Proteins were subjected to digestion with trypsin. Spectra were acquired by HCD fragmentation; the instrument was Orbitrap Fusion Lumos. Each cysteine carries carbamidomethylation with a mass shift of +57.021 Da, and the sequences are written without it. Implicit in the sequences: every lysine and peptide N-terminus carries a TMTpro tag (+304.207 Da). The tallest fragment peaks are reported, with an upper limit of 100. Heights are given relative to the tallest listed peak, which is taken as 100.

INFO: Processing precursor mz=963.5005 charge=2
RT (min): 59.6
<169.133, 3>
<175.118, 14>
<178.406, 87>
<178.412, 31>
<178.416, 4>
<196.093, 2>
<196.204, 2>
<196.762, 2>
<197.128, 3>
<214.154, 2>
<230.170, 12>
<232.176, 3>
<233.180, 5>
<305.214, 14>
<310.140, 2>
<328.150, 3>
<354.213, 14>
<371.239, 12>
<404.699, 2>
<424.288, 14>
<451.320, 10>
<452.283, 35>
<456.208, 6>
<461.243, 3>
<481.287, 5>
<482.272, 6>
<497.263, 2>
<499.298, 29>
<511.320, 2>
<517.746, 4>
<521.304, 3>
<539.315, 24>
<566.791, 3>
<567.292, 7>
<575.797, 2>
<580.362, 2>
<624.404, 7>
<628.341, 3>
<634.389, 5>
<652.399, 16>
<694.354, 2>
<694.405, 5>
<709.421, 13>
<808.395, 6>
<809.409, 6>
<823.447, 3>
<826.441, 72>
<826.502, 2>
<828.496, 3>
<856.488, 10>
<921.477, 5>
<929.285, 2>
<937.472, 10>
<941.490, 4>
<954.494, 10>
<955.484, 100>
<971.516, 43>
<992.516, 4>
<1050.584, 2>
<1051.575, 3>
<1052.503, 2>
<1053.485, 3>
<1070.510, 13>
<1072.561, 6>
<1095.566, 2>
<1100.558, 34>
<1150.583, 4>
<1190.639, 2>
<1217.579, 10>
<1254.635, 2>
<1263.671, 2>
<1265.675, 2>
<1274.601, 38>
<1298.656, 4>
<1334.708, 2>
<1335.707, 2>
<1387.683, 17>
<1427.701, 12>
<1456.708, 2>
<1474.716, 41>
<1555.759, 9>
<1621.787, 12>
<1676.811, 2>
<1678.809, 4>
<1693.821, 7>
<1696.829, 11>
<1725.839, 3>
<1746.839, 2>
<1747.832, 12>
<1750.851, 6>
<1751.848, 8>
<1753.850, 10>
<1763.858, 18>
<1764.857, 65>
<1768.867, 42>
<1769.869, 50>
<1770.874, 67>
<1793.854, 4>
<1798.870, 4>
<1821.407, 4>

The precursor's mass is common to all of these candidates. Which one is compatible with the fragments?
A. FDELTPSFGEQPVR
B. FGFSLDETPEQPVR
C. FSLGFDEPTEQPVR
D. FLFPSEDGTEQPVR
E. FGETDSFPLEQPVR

C, which is FSLGFDEPTEQPVR.

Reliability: 0.99
Peak assignments: 169.133: PV-28 internal | 175.118: y1 | 197.128: PV internal | 305.214: tag ion | 310.140: EPT-18 internal | 328.150: EPT internal | 354.213: y3-17 | 371.239: y3 | 424.288: a1 | 452.283: b1 | 456.208: PTEQ internal | 481.287: y4-18 | 482.272: y4-17 | 499.298: y4 | 511.320: a2 | 521.304: b2-18 | 539.315: b2 | 624.404: a3 | 628.341: y5 | 634.389: b3-18 | 652.399: b3 | 709.421: b4 | 809.409: y7-17 | 826.441: y7 | 828.496: a5 | 856.488: b5 | 937.472: y8-18 | 954.494: precursor-18^2+ | 955.484: y8 | 971.516: b6 | 1052.503: y9-18 | 1053.485: y9-17 | 1070.510: y9 | 1072.561: a7 | 1100.558: b7 | 1217.579: y10 | 1274.601: y11 | 1298.656: b9 | 1387.683: y12 | 1427.701: b10 | 1456.708: y13-18 | 1474.716: y13 | 1555.759: b11